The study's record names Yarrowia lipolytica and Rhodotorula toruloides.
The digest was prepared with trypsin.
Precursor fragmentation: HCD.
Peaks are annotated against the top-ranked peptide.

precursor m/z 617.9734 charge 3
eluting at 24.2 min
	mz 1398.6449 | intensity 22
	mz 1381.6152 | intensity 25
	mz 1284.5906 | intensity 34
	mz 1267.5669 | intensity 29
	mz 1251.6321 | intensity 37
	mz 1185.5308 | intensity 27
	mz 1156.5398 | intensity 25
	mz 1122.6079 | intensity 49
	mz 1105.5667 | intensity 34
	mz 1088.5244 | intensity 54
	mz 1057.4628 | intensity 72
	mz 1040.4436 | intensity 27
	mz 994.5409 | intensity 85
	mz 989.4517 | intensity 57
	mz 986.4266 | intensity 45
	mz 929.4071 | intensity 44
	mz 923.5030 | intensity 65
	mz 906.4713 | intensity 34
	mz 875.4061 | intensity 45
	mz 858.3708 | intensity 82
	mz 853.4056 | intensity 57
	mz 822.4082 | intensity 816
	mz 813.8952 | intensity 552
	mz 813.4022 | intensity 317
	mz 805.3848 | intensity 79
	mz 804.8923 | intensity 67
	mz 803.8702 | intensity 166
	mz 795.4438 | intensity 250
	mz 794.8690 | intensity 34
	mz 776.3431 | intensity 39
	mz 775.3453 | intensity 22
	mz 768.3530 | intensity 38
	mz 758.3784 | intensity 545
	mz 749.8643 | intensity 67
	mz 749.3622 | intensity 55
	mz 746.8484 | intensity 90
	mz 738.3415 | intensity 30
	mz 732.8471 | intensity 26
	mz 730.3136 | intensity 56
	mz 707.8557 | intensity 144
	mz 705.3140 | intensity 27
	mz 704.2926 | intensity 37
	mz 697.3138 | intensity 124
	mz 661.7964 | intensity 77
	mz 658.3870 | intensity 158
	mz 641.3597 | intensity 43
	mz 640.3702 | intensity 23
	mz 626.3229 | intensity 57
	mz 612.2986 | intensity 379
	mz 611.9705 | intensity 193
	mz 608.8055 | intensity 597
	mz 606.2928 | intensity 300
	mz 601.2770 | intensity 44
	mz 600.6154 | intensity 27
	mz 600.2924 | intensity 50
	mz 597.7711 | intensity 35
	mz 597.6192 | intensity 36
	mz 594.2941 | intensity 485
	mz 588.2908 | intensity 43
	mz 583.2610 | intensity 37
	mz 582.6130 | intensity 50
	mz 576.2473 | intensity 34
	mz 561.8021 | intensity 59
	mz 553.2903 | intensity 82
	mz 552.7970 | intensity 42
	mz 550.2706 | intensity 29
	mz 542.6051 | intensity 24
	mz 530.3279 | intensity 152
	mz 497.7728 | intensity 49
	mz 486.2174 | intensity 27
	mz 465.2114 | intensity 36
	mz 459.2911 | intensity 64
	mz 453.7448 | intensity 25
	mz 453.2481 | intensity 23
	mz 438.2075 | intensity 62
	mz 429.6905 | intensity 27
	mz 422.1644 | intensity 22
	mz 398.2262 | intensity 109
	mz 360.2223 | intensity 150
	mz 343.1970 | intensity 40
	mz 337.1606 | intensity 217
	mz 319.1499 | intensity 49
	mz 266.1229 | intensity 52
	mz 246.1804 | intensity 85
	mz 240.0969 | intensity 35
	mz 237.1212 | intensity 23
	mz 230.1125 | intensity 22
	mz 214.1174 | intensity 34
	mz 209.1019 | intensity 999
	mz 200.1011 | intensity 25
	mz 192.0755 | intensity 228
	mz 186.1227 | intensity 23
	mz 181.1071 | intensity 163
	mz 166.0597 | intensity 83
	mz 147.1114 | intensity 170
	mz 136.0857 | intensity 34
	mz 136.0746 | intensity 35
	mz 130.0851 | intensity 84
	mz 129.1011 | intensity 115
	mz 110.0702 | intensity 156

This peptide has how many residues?
Number of residues: 16.

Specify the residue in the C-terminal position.
K, that is, lysine.

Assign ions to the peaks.
| m/z | ion |
|---|---|
| 147.1114 | y1 +K |
| 246.1804 | y2 +V |
| 360.2223 | y3 +N |
| 459.2911 | y4 +V |
| 530.3279 | y5 +A |
| 658.3870 | y6 +Q |
| 795.4438 | y7 +H |
| 398.2262 | y7(2+) |
| 923.5030 | y8 +Q |
| 994.5409 | y9 +A |
| 497.7728 | y9(2+) |
| 1122.6079 | y10 +Q |
| 561.8021 | y10(2+) |
| 1251.6321 | y11 +E |
| 626.3229 | y11(2+) |
| 707.8557 | y12(2+) +Y |
| 758.3784 | y13(2+) +T |
| 822.4082 | y14(2+) +Q |
| 594.2941 | y15(3+) +H |
| 209.1019 | b2 +AH |
| 337.1606 | b3 +Q |
| 438.2075 | b4 +T |
| 601.2770 | b5 +Y |
| 730.3136 | b6 +E |
| 858.3708 | b7 +Q |
| 429.6905 | b7(2+) |
| 929.4071 | b8 +A |
| 465.2114 | b8(2+) |
| 1057.4628 | b9 +Q |
| 597.7711 | b10(2+) +H |
| 661.7964 | b11(2+) +Q |
| 697.3138 | b12(2+) +A |
| 746.8484 | b13(2+) +V |
| 803.8702 | b14(2+) +N |
| 853.4056 | b15(2+) +V |
| 129.1011 | y1-H2O |
| 130.0851 | y1-NH3 |
| 343.1970 | y3-NH3 |
| 641.3597 | y6-NH3 |
| 906.4713 | y8-NH3 |
| 453.7448 | y8-NH3(2+) |
| 1105.5667 | y10-NH3 |
| 553.2903 | y10-NH3(2+) |
| 749.8643 | y13-NH3(2+) |
| 813.4022 | y14-H2O(2+) |
| 813.8952 | y14-NH3(2+) |
| 319.1499 | b3-H2O |
| 583.2610 | b5-H2O |
| 1040.4436 | b9-NH3 |
| 738.3415 | b13-NH3(2+) |
| 794.8690 | b14-H2O(2+) |
| 181.1071 | a2 |
| 611.9705 | p-H2O(3+) |
| 612.2986 | p-NH3(3+) |
| 186.1227 | internal VN-CO |
| 200.1011 | internal QA |
| 214.1174 | internal VN |
| 230.1125 | internal QT |
| 266.1229 | internal HQ |
| 110.0702 | Imm-H |
| 136.0746 | Imm-Y |

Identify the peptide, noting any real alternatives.
- AHQTYEQAQHQAVNVK	0.99